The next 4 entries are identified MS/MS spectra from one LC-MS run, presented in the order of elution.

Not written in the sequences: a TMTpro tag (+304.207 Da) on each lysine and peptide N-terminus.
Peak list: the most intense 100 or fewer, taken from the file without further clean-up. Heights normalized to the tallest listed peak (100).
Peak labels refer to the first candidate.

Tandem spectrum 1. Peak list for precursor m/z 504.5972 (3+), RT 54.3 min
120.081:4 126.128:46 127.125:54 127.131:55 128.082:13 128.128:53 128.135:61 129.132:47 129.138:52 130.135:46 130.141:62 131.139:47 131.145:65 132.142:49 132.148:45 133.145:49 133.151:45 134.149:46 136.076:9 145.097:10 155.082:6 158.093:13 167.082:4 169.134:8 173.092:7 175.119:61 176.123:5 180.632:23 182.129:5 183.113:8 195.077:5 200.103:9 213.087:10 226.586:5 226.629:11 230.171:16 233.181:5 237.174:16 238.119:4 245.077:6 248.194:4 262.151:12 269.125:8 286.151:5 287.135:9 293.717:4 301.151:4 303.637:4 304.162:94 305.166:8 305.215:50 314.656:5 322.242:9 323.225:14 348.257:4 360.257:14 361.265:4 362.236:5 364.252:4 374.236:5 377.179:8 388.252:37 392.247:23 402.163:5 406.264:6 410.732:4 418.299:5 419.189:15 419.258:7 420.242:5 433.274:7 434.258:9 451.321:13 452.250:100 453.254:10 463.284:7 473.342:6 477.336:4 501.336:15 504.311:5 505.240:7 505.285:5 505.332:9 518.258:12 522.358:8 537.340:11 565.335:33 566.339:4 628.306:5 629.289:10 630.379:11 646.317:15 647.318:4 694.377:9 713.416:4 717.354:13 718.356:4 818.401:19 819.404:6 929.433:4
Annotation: 126.128 tag reporter; 127.125 tag reporter; 127.131 tag reporter; 128.128 tag reporter; 128.135 tag reporter; 129.132 tag reporter; 129.138 tag reporter; 130.135 tag reporter; 130.141 tag reporter; 131.139 tag reporter; 131.145 tag reporter; 132.142 tag reporter; 132.148 tag reporter; 133.145 tag reporter; 133.151 tag reporter; 134.149 tag reporter; 145.097 int(TA-CO); 155.082 int(TA-H2O); 158.093 y1-NH3; 173.092 int(TA); 175.119 y1; 176.123 y1 13C; 200.103 int(AQ); 245.077 int(DE); 286.151 y2-H2O; 287.135 y2-NH3; 301.151 int(TAQ); 304.162 y2; 305.166 y2 13C; 305.215 tag ion; 314.656 y5-H2O++; 402.163 y3-NH3; 419.189 y3; 452.250 b1; 453.254 b1 13C; 501.336 b2-CH4SO; 518.258 y4; 537.340 a2; 565.335 b2; 566.339 b2 13C; 628.306 y5-H2O; 629.289 y5-NH3; 630.379 b3-CH4SO; 646.317 y5; 647.318 y5 13C; 694.377 b3; 717.354 y6; 718.356 y6 13C; 818.401 y7; 819.404 y7 13C; 929.433 y8-H2O
Match: M[Oxidation]IETAQVDER
Confidence: 0.99
Could also be: none
Formula: C56[13C]7H107N15[15N]2O23S
Mass error: +5.0 ppm
Bonds covered: 9 of 9
Observed mass: 1510.770 Da

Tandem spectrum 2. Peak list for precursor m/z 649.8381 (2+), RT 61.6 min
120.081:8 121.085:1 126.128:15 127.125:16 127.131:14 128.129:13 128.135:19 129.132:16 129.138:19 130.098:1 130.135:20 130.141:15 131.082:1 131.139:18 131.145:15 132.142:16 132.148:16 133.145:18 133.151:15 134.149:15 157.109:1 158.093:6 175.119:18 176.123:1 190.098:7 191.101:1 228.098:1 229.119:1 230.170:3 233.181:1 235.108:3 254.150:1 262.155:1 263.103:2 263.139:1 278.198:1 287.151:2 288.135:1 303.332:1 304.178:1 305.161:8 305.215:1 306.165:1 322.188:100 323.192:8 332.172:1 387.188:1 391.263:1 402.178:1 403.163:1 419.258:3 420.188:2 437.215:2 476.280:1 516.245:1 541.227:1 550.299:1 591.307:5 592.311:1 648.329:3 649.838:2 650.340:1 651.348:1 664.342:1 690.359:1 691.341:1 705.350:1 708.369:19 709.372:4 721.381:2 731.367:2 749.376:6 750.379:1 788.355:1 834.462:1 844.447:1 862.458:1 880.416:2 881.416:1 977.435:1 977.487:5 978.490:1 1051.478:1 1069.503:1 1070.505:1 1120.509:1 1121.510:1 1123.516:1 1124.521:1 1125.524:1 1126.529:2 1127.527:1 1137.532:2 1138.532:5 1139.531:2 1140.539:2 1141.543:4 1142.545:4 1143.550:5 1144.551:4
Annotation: 120.081 immonium F; 121.085 immonium F 13C; 126.128 tag reporter; 127.125 tag reporter; 127.131 tag reporter; 128.129 tag reporter; 128.135 tag reporter; 129.132 tag reporter; 129.138 tag reporter; 130.135 tag reporter; 130.141 tag reporter; 131.139 tag reporter; 131.145 tag reporter; 132.142 tag reporter; 132.148 tag reporter; 133.145 tag reporter; 133.151 tag reporter; 134.149 tag reporter; 157.109 y1-H2O; 158.093 y1-NH3; 175.119 y1; 176.123 y1 13C; 229.119 int(ID); 235.108 int(DF-CO); 263.103 int(DF); 304.178 y2-H2O; 305.161 y2-NH3; 305.215 tag ion; 306.165 y2-NH3 13C; 322.188 y2; 323.192 y2 13C; 387.188 int(DGTI); 391.263 a1; 419.258 b1; 420.188 y3-NH3; 437.215 y3; 476.280 b2; 550.299 y4; 591.307 b3; 592.311 b3 13C; 649.838 parent++; 650.340 parent++ 13C; 690.359 y6-H2O; 691.341 y6-NH3; 708.369 y6; 709.372 y6 13C; 721.381 a5; 731.367 b5-H2O; 749.376 b5; 750.379 b5 13C; 834.462 a6; 844.447 b6-H2O; 862.458 b6; 880.416 y8; 881.416 y8 13C; 977.487 b7; 978.490 b7 13C
Match: NGDGTIDFR
Confidence: 0.99
Could also be: none
Formula: C49[13C]7H88N14[15N]2O19
Mass error: +2.3 ppm
Bonds covered: 7 of 8
Observed mass: 1297.662 Da

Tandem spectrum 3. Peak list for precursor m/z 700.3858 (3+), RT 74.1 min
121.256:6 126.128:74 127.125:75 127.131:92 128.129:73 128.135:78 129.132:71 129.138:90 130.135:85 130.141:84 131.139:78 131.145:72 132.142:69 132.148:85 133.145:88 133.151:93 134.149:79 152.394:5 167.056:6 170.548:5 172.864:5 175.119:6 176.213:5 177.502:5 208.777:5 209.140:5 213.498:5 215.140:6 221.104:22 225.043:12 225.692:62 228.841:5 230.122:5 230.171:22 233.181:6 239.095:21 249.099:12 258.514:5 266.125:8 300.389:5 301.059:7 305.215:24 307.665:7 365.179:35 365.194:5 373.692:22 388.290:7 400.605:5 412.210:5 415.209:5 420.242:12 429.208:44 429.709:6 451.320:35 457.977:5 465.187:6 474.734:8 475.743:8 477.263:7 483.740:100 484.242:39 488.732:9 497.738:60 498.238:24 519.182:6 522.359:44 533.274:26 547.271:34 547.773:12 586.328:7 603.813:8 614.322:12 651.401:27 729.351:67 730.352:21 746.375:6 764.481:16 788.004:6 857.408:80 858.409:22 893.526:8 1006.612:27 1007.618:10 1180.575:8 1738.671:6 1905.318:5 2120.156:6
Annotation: 126.128 tag reporter; 127.125 tag reporter; 127.131 tag reporter; 128.129 tag reporter; 128.135 tag reporter; 129.132 tag reporter; 129.138 tag reporter; 130.135 tag reporter; 130.141 tag reporter; 131.139 tag reporter; 131.145 tag reporter; 132.142 tag reporter; 132.148 tag reporter; 133.145 tag reporter; 133.151 tag reporter; 134.149 tag reporter; 266.125 int(QH); 305.215 tag ion; 307.665 b3++; 365.179 b4++; 365.194 int(QHV); 420.242 b1; 429.208 b5++; 429.709 b5++ 13C; 451.320 y1; 477.263 b2; 488.732 b6-H2O++; 497.738 b6++; 498.238 b6++ 13C; 522.359 y2; 547.271 b7++; 547.773 b7++ 13C; 586.328 a3; 603.813 b8++; 614.322 b3; 651.401 y3; 729.351 b4; 730.352 b4 13C; 764.481 y4; 857.408 b5; 858.409 b5 13C; 893.526 y5; 1006.612 y6; 1007.618 y6 13C
Match: DGHDQHVLELEAK
Confidence: 0.99
Could also be: none
Formula: C79[13C]14H149N21[15N]4O29
Mass error: +2.5 ppm
Bonds covered: 12 of 12
Observed mass: 2098.136 Da

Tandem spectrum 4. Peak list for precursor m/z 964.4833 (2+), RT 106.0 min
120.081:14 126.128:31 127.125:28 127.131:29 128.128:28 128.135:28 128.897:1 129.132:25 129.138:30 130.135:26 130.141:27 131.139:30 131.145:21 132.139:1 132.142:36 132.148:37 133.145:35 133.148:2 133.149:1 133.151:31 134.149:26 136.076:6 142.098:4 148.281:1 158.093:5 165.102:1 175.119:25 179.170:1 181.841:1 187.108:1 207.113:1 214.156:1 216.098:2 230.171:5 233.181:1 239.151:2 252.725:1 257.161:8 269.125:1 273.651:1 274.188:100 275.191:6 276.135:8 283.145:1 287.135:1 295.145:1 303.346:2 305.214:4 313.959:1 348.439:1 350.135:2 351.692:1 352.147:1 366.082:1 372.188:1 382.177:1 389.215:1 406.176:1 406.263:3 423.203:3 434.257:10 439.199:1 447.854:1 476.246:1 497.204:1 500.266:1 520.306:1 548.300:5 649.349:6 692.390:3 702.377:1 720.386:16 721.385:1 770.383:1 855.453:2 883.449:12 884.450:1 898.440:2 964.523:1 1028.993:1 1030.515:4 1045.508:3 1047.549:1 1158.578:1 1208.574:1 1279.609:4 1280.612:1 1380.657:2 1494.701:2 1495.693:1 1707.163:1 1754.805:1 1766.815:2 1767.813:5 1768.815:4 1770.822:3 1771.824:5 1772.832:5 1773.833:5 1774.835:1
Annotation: 120.081 immonium F; 126.128 tag reporter; 127.125 tag reporter; 127.131 tag reporter; 128.128 tag reporter; 128.135 tag reporter; 129.132 tag reporter; 129.138 tag reporter; 130.135 tag reporter; 130.141 tag reporter; 131.139 tag reporter; 131.145 tag reporter; 132.139 tag reporter; 132.142 tag reporter; 132.148 tag reporter; 133.145 tag reporter; 133.148 tag reporter; 133.149 tag reporter; 133.151 tag reporter; 134.149 tag reporter; 136.076 immonium Y; 158.093 y1-NH3; 175.119 y1; 216.098 int(NT); 257.161 y2-NH3; 269.125 int(NTA-H2O); 274.188 y2; 275.191 y2 13C; 276.135 int(FQ); 287.135 int(NTA); 295.145 int(FF); 305.214 tag ion; 350.135 int(FSD); 372.188 y3-NH3; 382.177 int(AYF); 389.215 y3; 406.263 a1; 423.203 int(FQF); 434.257 b1; 439.199 int(YFQ); 476.246 y4; 497.204 int(FFSD); 520.306 a2; 548.300 b2; 649.349 b3; 692.390 a4; 702.377 b4-H2O; 720.386 b4; 721.385 b4 13C; 770.383 y6; 855.453 a5; 883.449 b5; 884.450 b5 13C; 898.440 y7; 1030.515 b6; 1045.508 y8; 1158.578 b7; 1208.574 y9; 1279.609 y10; 1280.612 y10 13C; 1380.657 y11; 1494.701 y12; 1495.693 y12 13C
Match: ENTAYFQFFSDVR
Confidence: 0.99
Could also be: none
Formula: C83[13C]7H127N19[15N]2O26
Mass error: +4.3 ppm
Bonds covered: 11 of 12
Observed mass: 1926.952 Da

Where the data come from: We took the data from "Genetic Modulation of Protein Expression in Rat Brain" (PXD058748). The sample was prepared from Rattus norvegicus. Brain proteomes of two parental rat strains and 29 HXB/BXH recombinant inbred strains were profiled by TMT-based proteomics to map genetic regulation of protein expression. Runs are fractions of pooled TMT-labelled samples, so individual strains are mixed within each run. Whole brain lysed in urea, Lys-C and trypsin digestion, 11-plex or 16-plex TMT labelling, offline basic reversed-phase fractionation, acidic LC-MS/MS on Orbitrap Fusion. The sample: material: whole brain. The digest was prepared with trypsin. These are HCD spectra acquired on Orbitrap Fusion.